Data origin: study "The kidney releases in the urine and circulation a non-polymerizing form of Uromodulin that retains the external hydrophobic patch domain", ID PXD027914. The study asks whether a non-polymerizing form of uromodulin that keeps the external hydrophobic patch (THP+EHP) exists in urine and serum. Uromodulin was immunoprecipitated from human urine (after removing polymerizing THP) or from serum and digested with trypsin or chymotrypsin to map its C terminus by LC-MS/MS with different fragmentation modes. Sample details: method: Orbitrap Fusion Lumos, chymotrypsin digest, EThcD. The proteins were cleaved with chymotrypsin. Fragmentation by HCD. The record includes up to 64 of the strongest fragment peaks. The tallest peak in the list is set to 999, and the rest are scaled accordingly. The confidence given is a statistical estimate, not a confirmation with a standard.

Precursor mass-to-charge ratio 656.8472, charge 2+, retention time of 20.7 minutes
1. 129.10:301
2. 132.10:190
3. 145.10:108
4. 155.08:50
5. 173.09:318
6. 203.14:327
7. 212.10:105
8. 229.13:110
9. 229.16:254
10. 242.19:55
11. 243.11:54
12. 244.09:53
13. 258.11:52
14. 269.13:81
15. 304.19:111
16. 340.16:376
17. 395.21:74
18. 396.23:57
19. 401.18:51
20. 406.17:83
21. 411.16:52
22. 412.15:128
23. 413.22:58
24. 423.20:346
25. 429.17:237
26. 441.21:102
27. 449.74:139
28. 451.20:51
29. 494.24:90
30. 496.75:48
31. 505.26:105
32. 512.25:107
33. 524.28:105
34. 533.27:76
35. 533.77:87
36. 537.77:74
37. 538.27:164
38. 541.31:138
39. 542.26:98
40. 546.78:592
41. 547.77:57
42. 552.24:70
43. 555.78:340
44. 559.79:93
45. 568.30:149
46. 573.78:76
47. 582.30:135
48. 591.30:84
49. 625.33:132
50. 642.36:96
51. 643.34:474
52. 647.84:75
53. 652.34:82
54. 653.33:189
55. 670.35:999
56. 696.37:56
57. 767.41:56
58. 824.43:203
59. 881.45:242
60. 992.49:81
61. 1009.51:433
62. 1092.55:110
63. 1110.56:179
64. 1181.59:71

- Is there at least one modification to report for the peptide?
  No modifications to list.

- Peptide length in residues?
  The peptide has 13 residues.

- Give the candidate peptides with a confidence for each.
  1) KLGNQEPGGQTAL | 99%

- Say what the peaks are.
  y1	132.10
internal TA-CO	145.10
internal PG	155.08
internal TA	173.09
y2	203.14
internal PGG	212.10
b2	242.19
internal NQ	243.11
internal QE	258.11
y3	304.19
internal PGGQ	340.16
b4-NH3	396.23
internal LGNQ	413.22
internal GNQE	429.17
internal PGGQT	441.21
b10-NH3 2+	496.75
b10 2+	505.26
internal PGGQTA	512.25
b5-NH3	524.28
b5	541.31
b11-H2O 2+	546.78
b11 2+	555.78
b12-H2O 2+	582.30
b12 2+	591.30
y7-H2O	625.33
a6	642.36
y7	643.34
prec-H2O 2+	647.84
b6-H2O	652.34
b6-NH3	653.33
b6	670.35
b7	767.41
b8	824.43
b9	881.45
b10-NH3	992.49
b10	1009.51
b11-H2O	1092.55
b11	1110.56
b12	1181.59